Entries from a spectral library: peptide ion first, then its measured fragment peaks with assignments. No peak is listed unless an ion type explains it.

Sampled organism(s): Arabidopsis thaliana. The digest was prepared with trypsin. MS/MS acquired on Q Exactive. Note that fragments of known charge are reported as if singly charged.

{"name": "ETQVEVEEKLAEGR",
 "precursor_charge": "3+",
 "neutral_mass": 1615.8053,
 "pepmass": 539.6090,
 "x": [203.103, 213.086, 232.140, 341.147, 361.186, 432.219, 457.239, 515.779, 545.304, 629.836, 673.391, 684.854, 802.436, 1141.584, 1159.597, 1369.687],
 "int": [219, 235, 402, 423, 278, 521, 416, 611, 331, 544, 433, 193, 320, 417, 999, 542],
 "ann": ["a2", "b2-H2O", "y2", "b3-H2O", "y3", "y4", "y8-H2O²⁺", "y9²⁺", "y5", "y11²⁺", "y6", "y12-H2O²⁺", "y7", "y10-H2O", "y10", "y12-NH3"]}
Confidence: 99%